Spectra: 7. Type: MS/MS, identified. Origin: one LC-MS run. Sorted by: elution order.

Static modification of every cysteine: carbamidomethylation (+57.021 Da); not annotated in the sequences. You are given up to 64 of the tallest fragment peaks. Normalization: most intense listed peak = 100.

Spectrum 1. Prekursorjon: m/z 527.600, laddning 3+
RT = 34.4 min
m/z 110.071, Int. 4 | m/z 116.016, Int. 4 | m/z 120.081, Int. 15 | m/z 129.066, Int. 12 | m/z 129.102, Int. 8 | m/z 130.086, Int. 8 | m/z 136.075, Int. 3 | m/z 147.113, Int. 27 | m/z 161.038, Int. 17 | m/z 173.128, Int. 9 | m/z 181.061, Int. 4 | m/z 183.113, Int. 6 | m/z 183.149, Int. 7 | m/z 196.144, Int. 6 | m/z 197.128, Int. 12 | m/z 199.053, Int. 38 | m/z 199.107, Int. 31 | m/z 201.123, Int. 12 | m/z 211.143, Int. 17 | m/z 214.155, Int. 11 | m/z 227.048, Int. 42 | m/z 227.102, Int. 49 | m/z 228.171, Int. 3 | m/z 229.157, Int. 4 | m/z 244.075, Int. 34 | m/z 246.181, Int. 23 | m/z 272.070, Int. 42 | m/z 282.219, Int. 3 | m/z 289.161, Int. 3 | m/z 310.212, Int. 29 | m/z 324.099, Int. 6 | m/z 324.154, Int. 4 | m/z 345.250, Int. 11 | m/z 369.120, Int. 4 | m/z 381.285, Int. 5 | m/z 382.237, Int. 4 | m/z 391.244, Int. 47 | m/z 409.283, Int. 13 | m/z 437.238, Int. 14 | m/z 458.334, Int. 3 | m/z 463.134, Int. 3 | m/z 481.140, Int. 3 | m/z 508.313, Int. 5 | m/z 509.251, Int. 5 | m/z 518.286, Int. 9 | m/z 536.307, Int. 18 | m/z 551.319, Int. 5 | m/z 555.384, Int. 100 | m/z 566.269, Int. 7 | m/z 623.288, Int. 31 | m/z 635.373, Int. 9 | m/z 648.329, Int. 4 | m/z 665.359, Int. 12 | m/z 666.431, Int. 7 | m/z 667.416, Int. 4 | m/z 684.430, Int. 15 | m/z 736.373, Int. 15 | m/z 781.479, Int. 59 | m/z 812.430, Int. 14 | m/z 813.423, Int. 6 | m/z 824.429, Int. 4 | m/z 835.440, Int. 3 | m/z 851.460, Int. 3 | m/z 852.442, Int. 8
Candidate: ISIAGGSCVIGGGYGGR
Estimated confidence: 0.90
Mods: only the fixed ones
Cleavages seen: 7 of 16
Observed mass: 1579.778 Da
Explained peaks: 289.161 = y3, 509.251 = y5, 566.269 = y6, 623.288 = y7, 736.373 = y8, 835.440 = y9, 201.123 = b2, 183.113 = b2-H2O, 173.128 = a2, 136.075 = imm. Y

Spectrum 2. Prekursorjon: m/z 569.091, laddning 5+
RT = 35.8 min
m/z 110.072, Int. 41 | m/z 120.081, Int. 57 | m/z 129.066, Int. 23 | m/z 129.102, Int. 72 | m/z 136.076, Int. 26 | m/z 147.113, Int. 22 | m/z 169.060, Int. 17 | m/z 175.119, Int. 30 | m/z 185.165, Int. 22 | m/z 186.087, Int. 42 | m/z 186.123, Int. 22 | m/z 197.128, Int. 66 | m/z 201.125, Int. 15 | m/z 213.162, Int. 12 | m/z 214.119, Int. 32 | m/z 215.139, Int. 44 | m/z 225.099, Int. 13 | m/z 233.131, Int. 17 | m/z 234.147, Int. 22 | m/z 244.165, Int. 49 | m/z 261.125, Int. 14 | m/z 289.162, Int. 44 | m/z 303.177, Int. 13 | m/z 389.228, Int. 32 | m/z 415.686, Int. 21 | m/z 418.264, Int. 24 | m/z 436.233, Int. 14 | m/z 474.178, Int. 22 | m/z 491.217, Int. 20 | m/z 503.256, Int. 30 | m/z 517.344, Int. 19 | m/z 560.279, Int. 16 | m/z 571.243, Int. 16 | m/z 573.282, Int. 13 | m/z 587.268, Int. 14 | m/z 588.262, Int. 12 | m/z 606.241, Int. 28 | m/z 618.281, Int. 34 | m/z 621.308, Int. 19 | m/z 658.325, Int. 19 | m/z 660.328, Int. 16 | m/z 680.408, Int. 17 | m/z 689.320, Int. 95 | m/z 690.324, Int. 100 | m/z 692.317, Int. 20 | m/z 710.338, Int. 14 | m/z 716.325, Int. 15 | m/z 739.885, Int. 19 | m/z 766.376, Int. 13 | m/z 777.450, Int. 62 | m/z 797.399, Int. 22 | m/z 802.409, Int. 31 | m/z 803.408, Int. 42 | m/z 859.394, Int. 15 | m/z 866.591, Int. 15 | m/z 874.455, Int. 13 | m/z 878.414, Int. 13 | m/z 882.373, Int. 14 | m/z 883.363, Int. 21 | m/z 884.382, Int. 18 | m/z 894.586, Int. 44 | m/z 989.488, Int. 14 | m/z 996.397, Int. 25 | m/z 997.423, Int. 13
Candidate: GQLHHSPGEETKLEMDKFPYVALSK
Estimated confidence: 0.90
Mods: none
Cleavages seen: 11 of 24
Observed mass: 2840.419 Da
Explained peaks: 147.113 = y1, 234.147 = y2, 418.264 = y4, 517.344 = y5, 680.408 = y6, 777.450 = y7, 389.228 = y7^2, 186.087 = b2, 436.233 = b4, 573.282 = b5, 660.328 = b6, 587.268 = b11^2, 129.102 = y1-H2O, 201.125 = y4-NH3^2, 169.060 = b2-NH3, 110.072 = imm. H, 120.081 = imm. F, 136.076 = imm. Y

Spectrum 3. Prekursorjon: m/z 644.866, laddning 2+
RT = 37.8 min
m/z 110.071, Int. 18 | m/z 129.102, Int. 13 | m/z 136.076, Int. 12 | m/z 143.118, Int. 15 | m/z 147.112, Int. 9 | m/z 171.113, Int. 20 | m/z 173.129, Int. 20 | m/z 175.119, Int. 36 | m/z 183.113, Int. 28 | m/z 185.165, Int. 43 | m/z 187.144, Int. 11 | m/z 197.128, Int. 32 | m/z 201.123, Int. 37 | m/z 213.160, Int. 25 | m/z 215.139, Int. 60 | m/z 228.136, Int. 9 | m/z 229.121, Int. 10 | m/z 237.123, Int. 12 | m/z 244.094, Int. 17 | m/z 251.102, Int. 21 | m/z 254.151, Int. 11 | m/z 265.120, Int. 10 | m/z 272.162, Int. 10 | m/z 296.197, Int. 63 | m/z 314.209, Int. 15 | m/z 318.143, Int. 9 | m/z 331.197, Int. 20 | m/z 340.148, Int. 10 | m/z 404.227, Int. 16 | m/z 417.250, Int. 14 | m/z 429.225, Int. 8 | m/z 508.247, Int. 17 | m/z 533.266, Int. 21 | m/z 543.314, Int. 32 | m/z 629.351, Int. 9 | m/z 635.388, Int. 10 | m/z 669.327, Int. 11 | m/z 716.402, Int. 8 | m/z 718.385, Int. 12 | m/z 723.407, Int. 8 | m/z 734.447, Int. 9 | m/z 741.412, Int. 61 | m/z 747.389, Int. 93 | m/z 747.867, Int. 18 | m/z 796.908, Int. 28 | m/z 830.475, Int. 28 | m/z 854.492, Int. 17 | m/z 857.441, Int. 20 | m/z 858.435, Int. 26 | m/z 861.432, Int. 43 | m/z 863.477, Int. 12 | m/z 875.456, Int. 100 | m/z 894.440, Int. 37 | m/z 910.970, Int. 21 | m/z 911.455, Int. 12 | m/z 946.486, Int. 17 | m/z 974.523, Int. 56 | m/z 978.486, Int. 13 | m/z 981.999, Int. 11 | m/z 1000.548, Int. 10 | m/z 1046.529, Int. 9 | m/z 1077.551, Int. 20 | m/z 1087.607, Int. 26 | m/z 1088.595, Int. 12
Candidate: VATYLPTPEGLK
Estimated confidence: 0.90
Mods: none
Cleavages seen: 6 of 11
Observed mass: 1287.717 Da
Explained peaks: 147.112 = y1, 543.314 = y5, 741.412 = y7, 854.492 = y8, 171.113 = b2, 272.162 = b3, 129.102 = y1-H2O, 723.407 = y7-H2O, 254.151 = b3-H2O, 143.118 = a2, 136.076 = imm. Y

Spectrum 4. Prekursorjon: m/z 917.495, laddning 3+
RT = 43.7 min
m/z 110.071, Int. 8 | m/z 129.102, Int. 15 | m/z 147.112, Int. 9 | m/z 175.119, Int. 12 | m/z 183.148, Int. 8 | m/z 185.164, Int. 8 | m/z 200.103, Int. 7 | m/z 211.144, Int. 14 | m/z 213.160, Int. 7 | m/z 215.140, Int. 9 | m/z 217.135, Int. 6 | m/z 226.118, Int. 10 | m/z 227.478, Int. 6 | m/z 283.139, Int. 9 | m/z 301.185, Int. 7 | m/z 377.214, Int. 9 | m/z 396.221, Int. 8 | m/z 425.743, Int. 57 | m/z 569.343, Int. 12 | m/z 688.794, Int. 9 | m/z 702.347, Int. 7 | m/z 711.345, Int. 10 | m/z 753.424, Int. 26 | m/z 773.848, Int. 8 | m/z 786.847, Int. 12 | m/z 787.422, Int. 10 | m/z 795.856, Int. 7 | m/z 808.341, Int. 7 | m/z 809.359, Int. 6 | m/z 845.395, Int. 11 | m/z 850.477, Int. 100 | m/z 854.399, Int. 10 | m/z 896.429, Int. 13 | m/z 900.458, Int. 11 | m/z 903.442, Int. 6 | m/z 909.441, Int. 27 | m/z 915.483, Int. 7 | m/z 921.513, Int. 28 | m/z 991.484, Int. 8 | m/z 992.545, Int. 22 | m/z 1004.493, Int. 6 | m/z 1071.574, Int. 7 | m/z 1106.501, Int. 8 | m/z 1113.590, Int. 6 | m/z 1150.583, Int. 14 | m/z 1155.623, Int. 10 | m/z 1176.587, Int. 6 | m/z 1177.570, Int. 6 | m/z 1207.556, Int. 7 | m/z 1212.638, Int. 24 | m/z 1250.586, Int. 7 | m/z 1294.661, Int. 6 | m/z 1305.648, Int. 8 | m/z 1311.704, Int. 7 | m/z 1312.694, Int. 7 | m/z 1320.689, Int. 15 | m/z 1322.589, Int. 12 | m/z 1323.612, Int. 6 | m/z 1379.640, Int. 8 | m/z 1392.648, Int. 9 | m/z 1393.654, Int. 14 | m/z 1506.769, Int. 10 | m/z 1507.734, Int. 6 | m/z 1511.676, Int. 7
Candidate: ELGPQPLTHPLQQVGYAAPPSPPLSR
Estimated confidence: 0.90
Mods: none
Cleavages seen: 9 of 25
Observed mass: 2749.463 Da
Explained peaks: 175.119 = y1, 569.343 = y5, 753.424 = y7, 377.214 = y7^2, 850.477 = y8, 425.743 = y8^2, 921.513 = y9, 992.545 = y10, 1155.623 = y11, 1212.638 = y12, 1311.704 = b12, 915.483 = b17^2, 215.140 = a2, 183.148 = internal PL-CO, 211.144 = internal PL, 226.118 = internal PQ, 283.139 = internal GPQ, 396.221 = internal LGPQ, 110.071 = imm. H

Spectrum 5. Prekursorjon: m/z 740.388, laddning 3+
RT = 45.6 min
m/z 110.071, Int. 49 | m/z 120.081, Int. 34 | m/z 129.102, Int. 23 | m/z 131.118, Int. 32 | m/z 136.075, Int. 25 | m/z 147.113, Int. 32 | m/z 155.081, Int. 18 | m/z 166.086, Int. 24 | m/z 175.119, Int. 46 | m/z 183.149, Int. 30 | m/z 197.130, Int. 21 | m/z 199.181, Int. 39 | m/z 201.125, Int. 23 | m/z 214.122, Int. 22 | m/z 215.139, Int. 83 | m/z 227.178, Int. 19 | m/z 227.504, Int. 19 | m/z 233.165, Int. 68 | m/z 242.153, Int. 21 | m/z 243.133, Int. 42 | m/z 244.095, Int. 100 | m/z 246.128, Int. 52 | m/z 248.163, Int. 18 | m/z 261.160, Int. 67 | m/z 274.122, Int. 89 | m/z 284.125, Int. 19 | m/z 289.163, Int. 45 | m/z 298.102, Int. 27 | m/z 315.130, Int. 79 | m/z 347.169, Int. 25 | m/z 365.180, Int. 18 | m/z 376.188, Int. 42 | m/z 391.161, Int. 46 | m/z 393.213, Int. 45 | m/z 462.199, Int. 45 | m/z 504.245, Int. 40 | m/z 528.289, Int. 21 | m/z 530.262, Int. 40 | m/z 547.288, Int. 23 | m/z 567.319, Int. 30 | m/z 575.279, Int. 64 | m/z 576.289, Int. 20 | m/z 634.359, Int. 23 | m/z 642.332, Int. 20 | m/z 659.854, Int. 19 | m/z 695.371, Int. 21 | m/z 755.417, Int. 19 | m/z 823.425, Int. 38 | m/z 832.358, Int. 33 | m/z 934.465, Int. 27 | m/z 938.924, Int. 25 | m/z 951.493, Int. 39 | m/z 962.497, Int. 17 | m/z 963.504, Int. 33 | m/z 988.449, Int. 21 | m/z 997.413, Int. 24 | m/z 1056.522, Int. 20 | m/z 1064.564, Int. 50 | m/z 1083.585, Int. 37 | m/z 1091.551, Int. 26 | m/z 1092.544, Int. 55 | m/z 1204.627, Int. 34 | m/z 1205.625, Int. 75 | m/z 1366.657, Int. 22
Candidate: LLSDTVASDPGVLQQQFATTK
Estimated confidence: 0.90
Mods: none
Cleavages seen: 9 of 20
Observed mass: 2218.142 Da
Explained peaks: 147.113 = y1, 248.163 = y2, 567.319 = y5, 695.371 = y6, 823.425 = y7, 951.493 = y8, 1064.564 = y9, 227.178 = b2, 1056.522 = b11, 129.102 = y1-H2O, 934.465 = y8-NH3, 199.181 = a2, 120.081 = imm. F

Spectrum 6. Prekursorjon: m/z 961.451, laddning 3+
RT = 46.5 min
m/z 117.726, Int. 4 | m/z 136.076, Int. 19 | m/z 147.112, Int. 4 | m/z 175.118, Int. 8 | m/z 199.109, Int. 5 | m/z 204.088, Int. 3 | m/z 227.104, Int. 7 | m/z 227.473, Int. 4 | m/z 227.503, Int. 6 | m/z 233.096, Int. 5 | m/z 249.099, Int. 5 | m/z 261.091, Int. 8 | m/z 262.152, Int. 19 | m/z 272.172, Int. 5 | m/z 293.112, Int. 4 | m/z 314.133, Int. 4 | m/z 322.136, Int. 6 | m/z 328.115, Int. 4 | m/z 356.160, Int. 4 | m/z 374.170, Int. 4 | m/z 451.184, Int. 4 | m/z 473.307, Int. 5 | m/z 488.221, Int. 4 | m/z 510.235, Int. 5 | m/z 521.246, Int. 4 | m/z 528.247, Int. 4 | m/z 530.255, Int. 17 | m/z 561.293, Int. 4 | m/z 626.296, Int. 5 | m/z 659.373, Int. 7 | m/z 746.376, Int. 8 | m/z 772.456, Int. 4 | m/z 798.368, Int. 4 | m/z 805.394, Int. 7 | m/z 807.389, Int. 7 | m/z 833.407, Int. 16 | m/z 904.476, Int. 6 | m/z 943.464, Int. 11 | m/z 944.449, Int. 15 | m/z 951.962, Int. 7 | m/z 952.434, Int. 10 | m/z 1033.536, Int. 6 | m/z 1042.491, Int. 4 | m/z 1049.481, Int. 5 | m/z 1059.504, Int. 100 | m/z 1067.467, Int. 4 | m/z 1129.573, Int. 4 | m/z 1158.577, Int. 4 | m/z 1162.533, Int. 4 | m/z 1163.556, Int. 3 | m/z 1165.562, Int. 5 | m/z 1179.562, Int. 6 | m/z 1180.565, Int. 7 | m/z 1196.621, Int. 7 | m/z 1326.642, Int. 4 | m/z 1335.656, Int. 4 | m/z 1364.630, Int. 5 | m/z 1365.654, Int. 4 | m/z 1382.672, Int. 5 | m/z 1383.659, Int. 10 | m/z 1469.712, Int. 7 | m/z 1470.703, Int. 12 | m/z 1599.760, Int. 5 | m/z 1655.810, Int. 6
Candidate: EMLATYETQLAQEDTVPESGQALDSR
Estimated confidence: 0.90
Mods: none
Cleavages seen: 11 of 25
Observed mass: 2881.331 Da
Explained peaks: 175.118 = y1, 262.152 = y2, 561.293 = y5, 746.376 = y7, 833.407 = y8, 1059.504 = y10, 530.255 = y10^2, 1158.577 = y11, 261.091 = b2, 374.170 = b3, 1067.467 = b9, 1180.565 = b10, 944.449 = y9-H2O, 1042.491 = y10-NH3, 521.246 = y10-H2O^2, 807.389 = y15-H2O^2, 356.160 = b3-H2O, 528.247 = b5-H2O, 1049.481 = b9-H2O, 1162.533 = b10-H2O, 233.096 = a2, 199.109 = internal PE-CO, 227.104 = internal PE, 293.112 = internal YE, 314.133 = internal PES, 136.076 = imm. Y
Probable second peptide in the scan: TGYESGEYEMLGEGLGVK [z=2] - 147.112 = y1, 322.136 = b3, 451.184 = b4, 473.307 = y5, 659.373 = y7, 772.456 = y8

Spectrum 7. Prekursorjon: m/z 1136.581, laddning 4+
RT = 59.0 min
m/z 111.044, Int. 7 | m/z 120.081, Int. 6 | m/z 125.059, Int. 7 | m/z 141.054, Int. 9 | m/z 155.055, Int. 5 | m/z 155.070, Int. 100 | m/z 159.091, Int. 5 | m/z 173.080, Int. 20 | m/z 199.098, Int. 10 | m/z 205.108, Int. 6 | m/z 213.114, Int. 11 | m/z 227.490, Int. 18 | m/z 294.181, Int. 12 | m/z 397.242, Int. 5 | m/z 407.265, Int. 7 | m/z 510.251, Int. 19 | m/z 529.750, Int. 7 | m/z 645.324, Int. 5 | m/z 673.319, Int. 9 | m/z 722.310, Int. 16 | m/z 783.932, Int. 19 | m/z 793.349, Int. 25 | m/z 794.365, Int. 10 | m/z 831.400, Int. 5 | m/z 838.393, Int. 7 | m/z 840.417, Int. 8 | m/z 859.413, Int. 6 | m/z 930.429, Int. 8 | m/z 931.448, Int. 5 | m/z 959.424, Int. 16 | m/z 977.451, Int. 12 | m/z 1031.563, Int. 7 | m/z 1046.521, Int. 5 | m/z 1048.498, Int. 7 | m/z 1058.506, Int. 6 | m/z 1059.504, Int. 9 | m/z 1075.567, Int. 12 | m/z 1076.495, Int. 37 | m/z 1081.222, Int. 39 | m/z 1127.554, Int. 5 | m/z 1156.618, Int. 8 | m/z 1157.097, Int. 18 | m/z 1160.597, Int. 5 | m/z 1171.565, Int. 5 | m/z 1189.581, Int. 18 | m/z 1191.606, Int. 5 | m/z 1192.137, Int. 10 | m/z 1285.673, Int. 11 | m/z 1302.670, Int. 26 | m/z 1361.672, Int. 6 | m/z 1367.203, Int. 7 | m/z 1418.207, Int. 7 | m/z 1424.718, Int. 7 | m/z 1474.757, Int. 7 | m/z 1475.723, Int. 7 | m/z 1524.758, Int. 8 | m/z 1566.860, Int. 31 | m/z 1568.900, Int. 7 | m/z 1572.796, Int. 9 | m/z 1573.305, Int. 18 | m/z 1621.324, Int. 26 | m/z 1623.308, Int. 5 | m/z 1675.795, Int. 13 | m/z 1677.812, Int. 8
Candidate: APFTNFDPSVLLPPSLDYWAYSGSLTHPPLHESVTWIIFK
Estimated confidence: 0.90
Mods: none
Cleavages seen: 12 of 39
Observed mass: 4542.295 Da
Explained peaks: 294.181 = y2, 407.265 = y3, 1566.860 = y13, 783.932 = y13^2, 1031.563 = y18^2, 1156.618 = y20^2, 1192.137 = y21^2, 1572.796 = y27^2, 1621.324 = y28^2, 1081.222 = y28^3, 793.349 = b7, 977.451 = b9, 1076.495 = b10, 1189.581 = b11, 1302.670 = b12, 959.424 = b9-H2O, 1058.506 = b10-H2O, 1171.565 = b11-H2O, 397.242 = internal PSVL, 673.319 = internal PPSLDY, 722.310 = internal PFTNFD, 120.081 = imm. F, 159.091 = imm. W, 1573.305 = y27^2+i

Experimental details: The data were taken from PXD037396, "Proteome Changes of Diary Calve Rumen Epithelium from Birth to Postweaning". organism=Bos taurus. Experimental condition: strain: Holstein; material: rumen epithelium. Proteins were digested with trypsin. The spectra come from Q Exactive HF, and fragmentation was by HCD.